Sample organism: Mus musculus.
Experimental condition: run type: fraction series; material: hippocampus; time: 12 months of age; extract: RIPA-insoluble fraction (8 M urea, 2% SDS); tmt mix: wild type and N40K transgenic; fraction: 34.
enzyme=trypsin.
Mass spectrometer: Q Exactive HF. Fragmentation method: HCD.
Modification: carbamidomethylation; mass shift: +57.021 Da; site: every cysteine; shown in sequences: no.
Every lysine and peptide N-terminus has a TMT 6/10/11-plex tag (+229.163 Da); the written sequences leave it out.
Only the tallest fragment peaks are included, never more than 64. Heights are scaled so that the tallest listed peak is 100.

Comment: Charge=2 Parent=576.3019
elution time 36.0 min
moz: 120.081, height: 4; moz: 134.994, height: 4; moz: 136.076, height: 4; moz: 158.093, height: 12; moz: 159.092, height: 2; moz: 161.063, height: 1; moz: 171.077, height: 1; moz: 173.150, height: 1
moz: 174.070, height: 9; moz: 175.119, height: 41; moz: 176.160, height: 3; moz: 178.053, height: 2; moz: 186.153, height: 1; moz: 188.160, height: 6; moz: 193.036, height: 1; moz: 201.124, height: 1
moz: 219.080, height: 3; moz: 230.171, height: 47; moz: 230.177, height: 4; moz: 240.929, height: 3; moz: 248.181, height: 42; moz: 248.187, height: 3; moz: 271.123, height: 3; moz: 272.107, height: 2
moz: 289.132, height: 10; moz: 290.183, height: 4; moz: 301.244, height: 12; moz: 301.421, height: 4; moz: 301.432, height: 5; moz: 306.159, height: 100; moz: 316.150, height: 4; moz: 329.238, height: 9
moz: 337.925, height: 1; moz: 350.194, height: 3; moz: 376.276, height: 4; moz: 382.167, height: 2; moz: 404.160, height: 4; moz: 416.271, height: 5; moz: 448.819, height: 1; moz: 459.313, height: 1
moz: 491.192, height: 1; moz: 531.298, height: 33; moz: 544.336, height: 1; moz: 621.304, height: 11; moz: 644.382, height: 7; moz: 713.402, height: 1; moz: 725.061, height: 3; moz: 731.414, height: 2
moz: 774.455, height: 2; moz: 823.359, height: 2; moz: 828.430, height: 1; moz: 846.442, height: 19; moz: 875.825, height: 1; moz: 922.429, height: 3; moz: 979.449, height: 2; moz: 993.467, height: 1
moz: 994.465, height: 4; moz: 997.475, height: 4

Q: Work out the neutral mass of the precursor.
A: Neutral mass = 2 × (m/z − 1.00728) = 1150.589 Da.

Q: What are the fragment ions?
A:
158.093 → y1-NH3
175.119 → y1
201.124 → int(LS)
230.171 → tag ion
289.132 → y2-NH3
301.244 → a1
306.159 → y2
316.150 → int(SDL)
329.238 → b1
404.160 → y3-NH3
416.271 → b2
491.192 → y4-NH3
531.298 → b3
621.304 → y5
644.382 → b4
713.402 → b5-H2O
731.414 → b5
823.359 → y7
828.430 → b6-H2O
846.442 → b6

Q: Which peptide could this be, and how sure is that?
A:
* VSDLSDMR, 99%

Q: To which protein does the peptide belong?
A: RB1-inducible coiled-coil protein 1 (Rb1cc1, Q9ESK9), residues 1046 to 1053.

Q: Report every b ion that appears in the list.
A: b1, b2, b3, b4, b5 and b6.

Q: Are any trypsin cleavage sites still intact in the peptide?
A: It has none.